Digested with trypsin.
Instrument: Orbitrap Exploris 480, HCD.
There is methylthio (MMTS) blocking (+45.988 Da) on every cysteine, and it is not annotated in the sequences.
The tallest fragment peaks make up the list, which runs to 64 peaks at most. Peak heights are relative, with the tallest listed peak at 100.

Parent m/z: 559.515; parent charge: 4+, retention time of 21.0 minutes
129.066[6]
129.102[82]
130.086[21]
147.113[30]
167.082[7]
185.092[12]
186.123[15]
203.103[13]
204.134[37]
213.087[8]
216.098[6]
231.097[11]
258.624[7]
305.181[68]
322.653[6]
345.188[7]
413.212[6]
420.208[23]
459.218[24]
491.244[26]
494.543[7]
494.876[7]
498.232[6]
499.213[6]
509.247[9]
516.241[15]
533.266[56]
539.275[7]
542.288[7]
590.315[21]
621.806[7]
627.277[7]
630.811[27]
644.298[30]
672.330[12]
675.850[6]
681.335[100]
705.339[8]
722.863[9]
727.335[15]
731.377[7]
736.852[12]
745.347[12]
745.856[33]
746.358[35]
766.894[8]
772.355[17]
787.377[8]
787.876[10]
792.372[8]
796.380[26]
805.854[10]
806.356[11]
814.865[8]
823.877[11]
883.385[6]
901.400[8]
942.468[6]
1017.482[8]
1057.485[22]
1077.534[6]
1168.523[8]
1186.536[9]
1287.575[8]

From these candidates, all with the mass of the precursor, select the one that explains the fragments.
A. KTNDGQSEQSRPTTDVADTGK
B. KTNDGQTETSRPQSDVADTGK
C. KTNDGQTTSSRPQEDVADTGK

Answer: B (KTNDGQTETSRPQSDVADTGK). The counts of b and y ions that match are 13 for A, 20 for B and 15 for C.

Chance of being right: 0.99
Interpreted peaks:
* 129.102 = y1-H2O+
* 130.086 = y1-NH3+
* 147.113 = y1+
* 186.123 = y2-H2O+
* 203.103 = internal TE-CO
* 204.134 = y2+
* 213.087 = internal TE-H2O
* 216.098 = internal TN
* 231.097 = internal TE
* 258.624 = b5++
* 305.181 = y3+
* 322.653 = b6++
* 345.188 = internal TSR
* 420.208 = y4+
* 459.218 = b4+
* 491.244 = y5+
* 498.232 = b5-H2O+
* 499.213 = b5-NH3+
* 509.247 = y10++
* 516.241 = b5+
* 590.315 = y6+
* 621.806 = y12-H2O++
* 627.277 = b6-NH3+
* 630.811 = y12++
* 644.298 = b6+
* 672.330 = y13-H2O++
* 681.335 = y13++
* 705.339 = y7+
* 727.335 = b7-H2O+
* 736.852 = y14-H2O++
* 745.347 = b7+
* 745.856 = y14++
* 746.358 = y14++ M+1
* 787.377 = y15-H2O++
* 787.876 = y15-H2O++ M+1
* 792.372 = y8+
* 796.380 = y15++
* 814.865 = b15-NH3++
* 1017.482 = y10+